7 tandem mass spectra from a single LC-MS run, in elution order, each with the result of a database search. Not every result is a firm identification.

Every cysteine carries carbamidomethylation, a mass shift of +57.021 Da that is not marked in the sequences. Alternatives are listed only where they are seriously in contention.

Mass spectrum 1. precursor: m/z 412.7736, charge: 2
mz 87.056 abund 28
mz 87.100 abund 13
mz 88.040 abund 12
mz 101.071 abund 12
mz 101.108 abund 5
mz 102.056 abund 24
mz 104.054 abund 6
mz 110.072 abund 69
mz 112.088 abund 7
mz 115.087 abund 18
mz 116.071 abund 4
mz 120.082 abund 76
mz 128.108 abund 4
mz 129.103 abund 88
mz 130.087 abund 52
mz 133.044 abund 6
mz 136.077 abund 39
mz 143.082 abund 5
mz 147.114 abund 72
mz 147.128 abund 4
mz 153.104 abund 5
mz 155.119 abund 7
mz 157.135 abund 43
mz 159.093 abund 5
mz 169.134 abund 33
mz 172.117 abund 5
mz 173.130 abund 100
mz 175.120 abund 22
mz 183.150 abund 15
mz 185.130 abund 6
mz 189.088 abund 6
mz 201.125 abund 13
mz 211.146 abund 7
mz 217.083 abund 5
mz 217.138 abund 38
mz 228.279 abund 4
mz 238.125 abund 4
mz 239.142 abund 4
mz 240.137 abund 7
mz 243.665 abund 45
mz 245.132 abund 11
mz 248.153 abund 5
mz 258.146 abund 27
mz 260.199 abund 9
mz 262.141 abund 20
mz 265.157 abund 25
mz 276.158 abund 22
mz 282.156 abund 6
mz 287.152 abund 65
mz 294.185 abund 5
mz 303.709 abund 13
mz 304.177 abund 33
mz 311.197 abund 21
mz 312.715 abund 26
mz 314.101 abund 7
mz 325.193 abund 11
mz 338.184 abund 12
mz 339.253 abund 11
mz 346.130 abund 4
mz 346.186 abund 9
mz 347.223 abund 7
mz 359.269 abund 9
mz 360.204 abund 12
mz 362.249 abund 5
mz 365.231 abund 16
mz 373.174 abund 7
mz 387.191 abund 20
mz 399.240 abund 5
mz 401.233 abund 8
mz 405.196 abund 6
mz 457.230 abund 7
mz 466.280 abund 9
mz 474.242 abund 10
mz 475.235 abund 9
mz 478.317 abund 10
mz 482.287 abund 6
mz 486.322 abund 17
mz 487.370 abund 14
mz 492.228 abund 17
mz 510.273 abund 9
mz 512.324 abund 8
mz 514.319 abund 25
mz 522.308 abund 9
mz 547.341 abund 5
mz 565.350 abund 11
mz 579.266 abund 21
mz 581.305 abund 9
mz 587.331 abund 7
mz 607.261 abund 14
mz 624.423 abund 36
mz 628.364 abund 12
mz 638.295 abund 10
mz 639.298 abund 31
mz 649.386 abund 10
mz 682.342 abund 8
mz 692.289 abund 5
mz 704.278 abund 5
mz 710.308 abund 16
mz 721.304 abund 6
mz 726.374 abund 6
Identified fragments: 147.114 y1 +K | 260.199 y2 +L | 359.269 y3 +V | 624.423 y5 +HK | 312.715 y5^2+ | 362.249 y6^2+ +V | 201.125 b2 +TV | 338.184 b3 +H | 466.280 b4 +K | 565.350 b5 +V | 129.103 y1-18 | 130.087 y1-17 | 547.341 b5-18 | 173.130 a2 | 365.231 internal VHK | 478.317 internal HKVL | 101.108 imm(K) | 110.072 imm(H)
Possible identities: {"TVHKVLK": "98%"}
Mods: none
Precursor mass error: +5.7 ppm

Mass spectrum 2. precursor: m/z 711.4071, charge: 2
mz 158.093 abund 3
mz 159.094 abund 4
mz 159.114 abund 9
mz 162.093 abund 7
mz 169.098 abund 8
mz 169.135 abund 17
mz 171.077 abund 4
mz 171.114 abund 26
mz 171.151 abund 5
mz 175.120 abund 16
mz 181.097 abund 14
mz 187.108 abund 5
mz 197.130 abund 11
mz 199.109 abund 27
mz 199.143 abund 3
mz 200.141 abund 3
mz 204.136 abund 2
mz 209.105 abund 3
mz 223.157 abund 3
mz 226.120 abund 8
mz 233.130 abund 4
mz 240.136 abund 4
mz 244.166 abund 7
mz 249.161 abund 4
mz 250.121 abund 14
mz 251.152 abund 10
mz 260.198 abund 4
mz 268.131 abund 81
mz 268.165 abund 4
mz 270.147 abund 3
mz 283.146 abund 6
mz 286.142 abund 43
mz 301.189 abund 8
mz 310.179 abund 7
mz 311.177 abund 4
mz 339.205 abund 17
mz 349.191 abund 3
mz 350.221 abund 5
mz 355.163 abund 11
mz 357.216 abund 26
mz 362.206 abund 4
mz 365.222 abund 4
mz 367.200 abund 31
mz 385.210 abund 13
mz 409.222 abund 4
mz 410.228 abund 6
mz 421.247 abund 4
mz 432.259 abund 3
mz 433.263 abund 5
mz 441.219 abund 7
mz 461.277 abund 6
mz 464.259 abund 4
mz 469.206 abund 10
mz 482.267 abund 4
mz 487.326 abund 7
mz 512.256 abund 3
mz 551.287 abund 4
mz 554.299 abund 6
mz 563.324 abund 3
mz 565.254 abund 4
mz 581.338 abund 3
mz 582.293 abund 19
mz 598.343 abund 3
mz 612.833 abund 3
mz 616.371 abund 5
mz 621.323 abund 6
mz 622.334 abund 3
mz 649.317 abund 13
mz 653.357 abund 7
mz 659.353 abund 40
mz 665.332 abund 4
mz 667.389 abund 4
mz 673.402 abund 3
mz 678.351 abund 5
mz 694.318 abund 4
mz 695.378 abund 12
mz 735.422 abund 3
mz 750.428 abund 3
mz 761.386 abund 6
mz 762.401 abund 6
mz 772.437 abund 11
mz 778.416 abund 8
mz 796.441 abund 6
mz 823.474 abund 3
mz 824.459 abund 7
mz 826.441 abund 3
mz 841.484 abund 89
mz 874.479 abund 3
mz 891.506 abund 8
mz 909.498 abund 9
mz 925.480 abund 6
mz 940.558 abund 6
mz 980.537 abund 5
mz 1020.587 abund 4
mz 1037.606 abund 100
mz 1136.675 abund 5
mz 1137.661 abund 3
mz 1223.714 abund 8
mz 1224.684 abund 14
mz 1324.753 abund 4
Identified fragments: 260.198 y2 +IK | 487.326 y4 +NL | 616.371 y5 +E | 841.484 y7 +PQ | 421.247 y7^2+ | 940.558 y8 +V | 1037.606 y9 +P | 1136.675 y10 +V | 1223.714 y11 +S | 1324.753 y12 +T | 199.109 b2 +PT | 286.142 b3 +S | 385.210 b4 +V | 482.267 b5 +P | 581.338 b6 +V | 823.474 y7-18 | 824.459 y7-17 | 1020.587 y9-17 | 181.097 b2-18 | 268.131 b3-18 | 367.200 b4-18 | 464.259 b5-18 | 563.324 b6-18 | 171.114 a2 | 357.216 a4 | 159.114 internal SV-28 | 169.098 internal SV-18 | 169.135 internal VP-28 | 187.108 internal SV | 197.130 internal VP | 226.120 internal PQ | 355.163 internal PQE | 469.206 internal PQEN | 551.287 internal PVPQE | 582.293 internal PQENL | 665.332 internal PVPQEN | 695.378 internal PQENLI
Possible identities: {"PTSVPVPQENLIK": "99%"}
Mods: none
Precursor mass error: +5.0 ppm

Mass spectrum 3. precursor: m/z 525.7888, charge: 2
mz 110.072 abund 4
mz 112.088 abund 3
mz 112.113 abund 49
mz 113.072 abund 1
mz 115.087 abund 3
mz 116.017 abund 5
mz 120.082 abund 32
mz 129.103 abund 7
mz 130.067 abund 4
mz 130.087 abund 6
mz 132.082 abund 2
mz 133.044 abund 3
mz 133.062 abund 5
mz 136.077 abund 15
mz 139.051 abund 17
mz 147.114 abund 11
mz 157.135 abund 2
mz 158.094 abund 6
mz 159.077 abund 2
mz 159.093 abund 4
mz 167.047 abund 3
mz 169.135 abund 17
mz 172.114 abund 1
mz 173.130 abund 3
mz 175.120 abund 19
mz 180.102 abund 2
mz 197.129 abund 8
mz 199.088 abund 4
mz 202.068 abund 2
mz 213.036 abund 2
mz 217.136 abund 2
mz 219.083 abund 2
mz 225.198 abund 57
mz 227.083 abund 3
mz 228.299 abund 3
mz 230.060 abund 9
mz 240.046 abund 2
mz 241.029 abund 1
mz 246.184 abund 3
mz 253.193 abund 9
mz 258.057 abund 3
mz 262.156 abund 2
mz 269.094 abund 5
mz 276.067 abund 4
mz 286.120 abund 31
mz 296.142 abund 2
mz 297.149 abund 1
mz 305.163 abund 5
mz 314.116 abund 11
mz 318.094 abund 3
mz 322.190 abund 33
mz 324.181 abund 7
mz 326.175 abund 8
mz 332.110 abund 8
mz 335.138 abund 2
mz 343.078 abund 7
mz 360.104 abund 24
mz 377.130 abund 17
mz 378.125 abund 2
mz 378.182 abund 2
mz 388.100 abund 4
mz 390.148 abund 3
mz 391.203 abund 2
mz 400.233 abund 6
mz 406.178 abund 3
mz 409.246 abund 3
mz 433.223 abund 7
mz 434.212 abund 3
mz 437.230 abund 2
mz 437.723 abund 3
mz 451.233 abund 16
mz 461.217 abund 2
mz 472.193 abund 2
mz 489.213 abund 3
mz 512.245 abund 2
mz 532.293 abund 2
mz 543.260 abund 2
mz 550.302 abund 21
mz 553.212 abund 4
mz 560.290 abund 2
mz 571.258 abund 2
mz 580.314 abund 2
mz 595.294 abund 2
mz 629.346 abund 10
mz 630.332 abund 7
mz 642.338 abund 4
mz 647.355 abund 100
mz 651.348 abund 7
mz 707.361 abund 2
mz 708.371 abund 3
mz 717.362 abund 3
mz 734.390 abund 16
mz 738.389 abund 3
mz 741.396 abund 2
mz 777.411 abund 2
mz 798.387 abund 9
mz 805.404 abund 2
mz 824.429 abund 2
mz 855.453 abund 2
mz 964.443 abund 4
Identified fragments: 147.114 y1 +K | 246.184 y2 +V | 409.246 y3 +Y | 580.314 y5 +GN | 651.348 y6 +A | 326.175 y6^2+ | 798.387 y7 +M(ox) | 253.193 b2 +(+26)-LI | 400.233 b3 +M(ox) | 642.338 b6 +AGN | 805.404 b7 +Y | 129.103 y1-18 | 130.087 y1-17 | 734.390 y7-64 | 741.396 b7-64 | 112.113 a1 | 225.198 a2 | 335.138 internal GNY | 390.148 internal M(ox)AGN | 406.178 internal AGNY | 136.077 imm(Y)
Possible identities: {"(+26)-LIM(ox)AGNYVK": "55%"}

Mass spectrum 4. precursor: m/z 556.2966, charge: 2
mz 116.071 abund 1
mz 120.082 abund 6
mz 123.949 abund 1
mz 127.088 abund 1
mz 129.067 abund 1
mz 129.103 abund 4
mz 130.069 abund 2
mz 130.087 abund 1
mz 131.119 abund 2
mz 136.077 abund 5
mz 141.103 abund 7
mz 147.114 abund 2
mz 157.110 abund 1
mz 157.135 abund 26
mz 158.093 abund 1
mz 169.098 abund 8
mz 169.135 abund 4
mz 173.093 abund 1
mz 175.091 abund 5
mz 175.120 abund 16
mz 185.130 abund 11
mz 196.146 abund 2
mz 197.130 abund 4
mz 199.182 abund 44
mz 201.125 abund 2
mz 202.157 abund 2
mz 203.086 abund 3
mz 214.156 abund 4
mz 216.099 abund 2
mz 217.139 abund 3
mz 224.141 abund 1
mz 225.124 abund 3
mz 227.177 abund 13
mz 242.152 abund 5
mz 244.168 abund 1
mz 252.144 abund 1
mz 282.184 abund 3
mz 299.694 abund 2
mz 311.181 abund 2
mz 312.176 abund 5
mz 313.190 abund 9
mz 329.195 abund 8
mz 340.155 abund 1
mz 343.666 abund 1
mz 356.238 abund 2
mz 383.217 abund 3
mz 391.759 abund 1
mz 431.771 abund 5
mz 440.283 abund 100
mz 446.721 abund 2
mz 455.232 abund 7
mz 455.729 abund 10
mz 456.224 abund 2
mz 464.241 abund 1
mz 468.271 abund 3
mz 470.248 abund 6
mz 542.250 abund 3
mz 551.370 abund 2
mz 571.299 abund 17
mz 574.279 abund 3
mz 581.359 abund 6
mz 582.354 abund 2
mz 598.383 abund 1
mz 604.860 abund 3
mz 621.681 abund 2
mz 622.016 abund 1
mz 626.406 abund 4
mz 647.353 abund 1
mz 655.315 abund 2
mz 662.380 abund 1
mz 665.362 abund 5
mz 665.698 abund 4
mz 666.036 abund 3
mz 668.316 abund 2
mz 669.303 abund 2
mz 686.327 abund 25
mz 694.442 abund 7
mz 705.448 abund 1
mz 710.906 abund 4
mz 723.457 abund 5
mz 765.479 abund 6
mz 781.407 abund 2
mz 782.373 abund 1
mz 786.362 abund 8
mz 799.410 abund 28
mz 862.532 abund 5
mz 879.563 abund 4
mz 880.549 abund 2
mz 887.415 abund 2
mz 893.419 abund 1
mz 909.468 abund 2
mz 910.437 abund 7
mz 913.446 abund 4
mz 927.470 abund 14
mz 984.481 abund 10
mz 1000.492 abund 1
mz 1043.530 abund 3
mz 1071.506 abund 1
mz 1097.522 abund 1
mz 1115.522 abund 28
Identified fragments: 175.120 y1 +R | 312.176 y2 +H | 383.217 y3 +A | 470.248 y4 +S | 571.299 y5 +T | 686.327 y6 +D | 343.666 y6^2+ | 799.410 y7 +L | 927.470 y8 +Q | 464.241 y8^2+ | 185.130 b2 +AL | 313.190 b3 +Q | 157.110 y1-18 | 158.093 y1-17 | 668.316 y6-18 | 669.303 y6-17 | 781.407 y7-18 | 910.437 y8-17 | 455.232 y8-18^2+ | 455.729 y8-17^2+ | 157.135 a2
Possible identities: {"ALQLDTSAHR": "90%"}
Mods: none
Precursor mass error: +0.4 ppm

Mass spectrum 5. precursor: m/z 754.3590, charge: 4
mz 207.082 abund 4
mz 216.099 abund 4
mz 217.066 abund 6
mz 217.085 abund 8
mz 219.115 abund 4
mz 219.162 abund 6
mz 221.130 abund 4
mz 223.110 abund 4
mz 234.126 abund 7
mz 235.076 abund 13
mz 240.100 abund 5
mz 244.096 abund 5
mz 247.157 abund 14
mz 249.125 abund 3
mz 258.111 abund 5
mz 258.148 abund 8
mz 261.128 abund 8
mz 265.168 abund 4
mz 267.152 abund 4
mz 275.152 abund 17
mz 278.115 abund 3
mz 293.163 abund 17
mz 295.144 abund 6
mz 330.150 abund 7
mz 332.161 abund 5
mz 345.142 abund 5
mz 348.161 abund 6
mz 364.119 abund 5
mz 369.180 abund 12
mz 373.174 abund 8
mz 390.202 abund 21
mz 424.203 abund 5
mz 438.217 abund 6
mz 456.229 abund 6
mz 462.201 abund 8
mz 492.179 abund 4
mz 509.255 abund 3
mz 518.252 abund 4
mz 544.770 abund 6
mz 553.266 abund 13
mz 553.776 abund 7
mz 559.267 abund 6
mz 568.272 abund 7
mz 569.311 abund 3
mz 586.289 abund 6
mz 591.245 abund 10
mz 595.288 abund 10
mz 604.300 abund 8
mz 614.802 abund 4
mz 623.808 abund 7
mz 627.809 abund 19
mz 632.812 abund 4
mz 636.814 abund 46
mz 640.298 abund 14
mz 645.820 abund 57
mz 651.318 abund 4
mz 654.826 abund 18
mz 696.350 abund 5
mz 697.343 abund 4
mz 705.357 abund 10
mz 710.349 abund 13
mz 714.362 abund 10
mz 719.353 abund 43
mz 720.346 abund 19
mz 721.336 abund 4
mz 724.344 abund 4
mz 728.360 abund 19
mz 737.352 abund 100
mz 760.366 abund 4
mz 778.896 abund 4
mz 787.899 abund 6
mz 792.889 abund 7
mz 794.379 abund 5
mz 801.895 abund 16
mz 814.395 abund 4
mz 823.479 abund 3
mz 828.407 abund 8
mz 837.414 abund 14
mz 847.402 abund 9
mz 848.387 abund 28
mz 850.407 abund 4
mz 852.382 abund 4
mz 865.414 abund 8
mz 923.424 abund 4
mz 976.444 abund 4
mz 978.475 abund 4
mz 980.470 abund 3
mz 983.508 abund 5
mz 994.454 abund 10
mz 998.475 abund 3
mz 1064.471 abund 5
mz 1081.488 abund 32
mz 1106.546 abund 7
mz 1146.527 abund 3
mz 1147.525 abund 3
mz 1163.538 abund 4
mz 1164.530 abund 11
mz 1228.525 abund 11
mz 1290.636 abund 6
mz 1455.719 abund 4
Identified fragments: 390.202 y3 +NEK | 553.266 y4 +Y | 640.298 y5 +S | 737.352 y6 +P | 369.180 y6^2+ | 865.414 y7 +Q | 994.454 y8 +E | 1081.488 y9 +S | 1228.525 y10 +M(ox) | 293.163 b2 +(ac)-LH | 456.229 b3 +Y | 569.311 b4 +I | 518.252 b9^2+ | 1106.546 b10 +A | 553.776 b10^2+ | 604.300 b11^2+ +T | 654.826 b12^2+ +T | 1455.719 b13 +F | 728.360 b13^2+ | 801.895 b14^2+ +F | 837.414 b15^2+ +A | 258.148 y2-18 | 373.174 y3-17 | 847.402 y7-18 | 848.387 y7-17 | 424.203 y7-18^2+ | 976.444 y8-18 | 1064.471 y9-17 | 1164.530 y10-64 | 275.152 b2-18 | 438.217 b3-18 | 509.255 b9-18^2+ | 544.770 b10-18^2+ | 1290.636 b12-18 | 645.820 b12-18^2+ | 719.353 b13-18^2+ | 792.889 b14-18^2+ | 828.407 b15-18^2+ | 265.168 a2 | 207.082 internal M(ox)S-28 | 216.099 internal SQ | 217.066 internal M(ox)S-18 | 217.085 internal SE | 219.115 internal FA | 221.130 internal TF-28 | 235.076 internal M(ox)S | 240.100 internal EQ-18 | 244.096 internal NE | 249.125 internal TF | 258.111 internal EQ | 261.128 internal LM(ox) | 267.152 internal FF-28 | 278.115 internal YN | 295.144 internal FF | 330.150 internal LM(ox)S-18 | 345.142 internal SEQ | 348.161 internal LM(ox)S | 364.119 internal M(ox)SE | 462.201 internal PSYN | 492.179 internal M(ox)SEQ | 591.245 internal PSYNE
Possible identities: {"(ac)-LHYIGHSQGATTFFALM(ox)SEQPSYNEK": "70%"}

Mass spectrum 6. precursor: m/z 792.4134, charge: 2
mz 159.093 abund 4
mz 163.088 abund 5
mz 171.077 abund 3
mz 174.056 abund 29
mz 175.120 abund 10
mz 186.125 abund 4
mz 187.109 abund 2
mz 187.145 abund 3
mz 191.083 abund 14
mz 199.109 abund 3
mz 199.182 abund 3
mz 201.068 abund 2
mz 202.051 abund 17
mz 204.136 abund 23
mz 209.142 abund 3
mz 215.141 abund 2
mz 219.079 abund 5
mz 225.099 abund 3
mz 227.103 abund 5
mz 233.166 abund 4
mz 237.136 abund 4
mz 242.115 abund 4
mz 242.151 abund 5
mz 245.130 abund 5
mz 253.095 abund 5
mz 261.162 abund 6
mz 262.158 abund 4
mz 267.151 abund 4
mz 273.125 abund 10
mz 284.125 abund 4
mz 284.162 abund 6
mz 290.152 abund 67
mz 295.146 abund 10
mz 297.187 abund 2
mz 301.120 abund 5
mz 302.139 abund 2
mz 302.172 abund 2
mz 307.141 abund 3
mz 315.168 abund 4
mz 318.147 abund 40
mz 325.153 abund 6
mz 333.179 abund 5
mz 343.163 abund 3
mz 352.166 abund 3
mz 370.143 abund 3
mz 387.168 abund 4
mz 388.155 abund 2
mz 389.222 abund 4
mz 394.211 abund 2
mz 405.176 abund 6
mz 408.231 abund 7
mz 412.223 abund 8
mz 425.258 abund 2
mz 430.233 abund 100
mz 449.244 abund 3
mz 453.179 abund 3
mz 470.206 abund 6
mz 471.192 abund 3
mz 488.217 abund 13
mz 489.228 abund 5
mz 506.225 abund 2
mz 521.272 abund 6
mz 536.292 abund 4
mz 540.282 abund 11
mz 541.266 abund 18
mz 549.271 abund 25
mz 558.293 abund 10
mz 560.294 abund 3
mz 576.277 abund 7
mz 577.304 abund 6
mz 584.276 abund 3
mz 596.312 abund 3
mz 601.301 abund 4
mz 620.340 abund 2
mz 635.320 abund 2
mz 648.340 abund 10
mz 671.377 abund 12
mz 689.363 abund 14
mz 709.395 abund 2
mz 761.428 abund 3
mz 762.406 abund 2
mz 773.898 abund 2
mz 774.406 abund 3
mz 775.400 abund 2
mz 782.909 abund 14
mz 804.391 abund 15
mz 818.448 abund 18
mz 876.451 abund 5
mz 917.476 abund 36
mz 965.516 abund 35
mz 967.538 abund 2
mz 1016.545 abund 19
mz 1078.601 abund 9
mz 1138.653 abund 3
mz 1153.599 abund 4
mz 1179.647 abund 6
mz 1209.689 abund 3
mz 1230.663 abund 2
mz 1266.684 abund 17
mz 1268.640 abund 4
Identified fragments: 204.136 y2 +GK | 333.179 y3 +E | 430.233 y4 +P | 558.293 y5 +Q | 671.377 y6 +L | 818.448 y7 +F | 965.516 y8 +F | 1078.601 y9 +I | 1179.647 y10 +T | 1266.684 y11 +S | 318.147 b2 +W(diox)V | 405.176 b3 +S | 506.225 b4 +T | 186.125 y2-18 | 187.109 y2-17 | 315.168 y3-18 | 412.223 y4-18 | 540.282 y5-18 | 541.266 y5-17 | 387.168 b3-18 | 488.217 b4-18 | 601.301 b5-18 | 191.083 a1 | 290.152 a2 | 187.145 internal TI-28 | 199.109 internal PE-28 | 215.141 internal TI | 227.103 internal PE | 233.166 internal IF-28 | 242.151 internal LQ | 261.162 internal IF | 267.151 internal FF-28 | 284.125 internal PEG | 284.162 internal STI-18 | 295.146 internal FF | 302.172 internal STI | 389.222 internal FLQ | 408.231 internal IFF | 449.244 internal STIF | 536.292 internal FFLQ | 159.093 imm(W)
Possible identities: {"W(diox)VSTIFFLQPEGK": "90%"}
Mods: dioxidation on W1
Precursor mass error: +5.7 ppm

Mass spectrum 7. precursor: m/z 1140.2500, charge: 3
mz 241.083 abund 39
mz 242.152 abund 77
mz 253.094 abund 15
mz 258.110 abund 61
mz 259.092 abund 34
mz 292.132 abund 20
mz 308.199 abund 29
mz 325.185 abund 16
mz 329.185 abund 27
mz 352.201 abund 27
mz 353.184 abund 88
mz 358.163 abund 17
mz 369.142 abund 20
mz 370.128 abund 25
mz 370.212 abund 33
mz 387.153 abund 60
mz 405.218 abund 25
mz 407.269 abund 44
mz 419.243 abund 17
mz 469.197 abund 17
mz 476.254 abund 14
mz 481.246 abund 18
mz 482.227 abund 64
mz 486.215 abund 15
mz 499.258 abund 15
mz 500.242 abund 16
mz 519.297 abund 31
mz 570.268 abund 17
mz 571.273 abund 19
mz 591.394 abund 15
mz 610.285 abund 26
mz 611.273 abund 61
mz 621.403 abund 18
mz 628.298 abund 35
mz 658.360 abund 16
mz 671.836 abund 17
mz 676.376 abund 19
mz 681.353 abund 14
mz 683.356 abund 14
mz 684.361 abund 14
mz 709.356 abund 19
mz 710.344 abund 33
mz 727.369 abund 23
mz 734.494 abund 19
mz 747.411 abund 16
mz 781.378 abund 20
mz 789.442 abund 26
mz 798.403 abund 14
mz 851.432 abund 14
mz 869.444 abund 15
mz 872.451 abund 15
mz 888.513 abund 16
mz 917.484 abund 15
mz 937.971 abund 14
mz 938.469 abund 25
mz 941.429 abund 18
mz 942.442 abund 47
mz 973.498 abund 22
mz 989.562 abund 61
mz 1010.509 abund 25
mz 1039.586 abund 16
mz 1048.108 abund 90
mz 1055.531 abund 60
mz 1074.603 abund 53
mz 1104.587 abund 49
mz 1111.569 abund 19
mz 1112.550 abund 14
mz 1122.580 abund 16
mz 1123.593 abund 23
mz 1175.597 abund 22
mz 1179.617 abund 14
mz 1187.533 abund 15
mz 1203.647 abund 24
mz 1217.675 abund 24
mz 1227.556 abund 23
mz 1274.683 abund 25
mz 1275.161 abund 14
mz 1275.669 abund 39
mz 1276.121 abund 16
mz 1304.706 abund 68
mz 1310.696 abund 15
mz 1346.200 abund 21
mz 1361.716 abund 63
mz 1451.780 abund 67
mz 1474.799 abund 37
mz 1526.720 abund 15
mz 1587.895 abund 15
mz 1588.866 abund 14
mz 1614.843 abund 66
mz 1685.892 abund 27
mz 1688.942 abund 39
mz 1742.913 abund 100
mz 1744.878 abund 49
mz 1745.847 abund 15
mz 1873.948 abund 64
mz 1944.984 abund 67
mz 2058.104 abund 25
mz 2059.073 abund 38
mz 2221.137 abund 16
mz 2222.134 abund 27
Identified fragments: 519.297 y5 | 789.442 y7 +NR | 888.513 y8 +V | 989.562 y9 +T | 1104.587 y10 +D | 1217.675 y11 +I | 1304.706 y12 +S | 1451.780 y13 +F | 1614.843 y14 +Y | 1685.892 y15 +A | 1742.913 y16 +G | 1873.948 y17 +M | 1944.984 y18 +A | 2221.137 y20 +YL | 1275.161 y23^2+ +SIQ | 1346.200 y25^2+ +AA | 242.152 b2 +QI | 370.212 b3 +Q | 499.258 b4 +E | 628.298 b5 +E | 727.369 b6 +V | 798.403 b7 +A | 869.444 b8 +A | 405.218 y4-17 | 352.201 b3-18 | 353.184 b3-17 | 481.246 b4-18 | 482.227 b4-17 | 610.285 b5-18 | 611.273 b5-17 | 709.356 b6-18 | 710.344 b6-17 | 781.378 b7-17 | 851.432 b8-18 | 938.469 b9-18 | 1179.617 b11-18 | 258.110 internal QE | 292.132 internal QY | 329.185 internal SIQ | 358.163 internal EEV | 369.142 internal QEE-18 | 387.153 internal QEE | 476.254 internal QYLA | 500.242 internal IQEE | 1275.669 y23^2+ 13C | 2222.134 y20 13C
Possible identities: {"QIQEEVAASIQYLAMGAYFSIDTVNRPGFAK selected as M+1": "99%"}
Mods: none

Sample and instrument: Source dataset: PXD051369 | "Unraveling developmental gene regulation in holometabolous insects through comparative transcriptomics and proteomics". Sample origin: Bombyx mori. Recorded for this sample: material: whole animal; time: egg, freshly laid (white); stage: egg. Protein cleavage by trypsin. Fragment spectra were generated by HCD and measured on Orbitrap Exploris 480.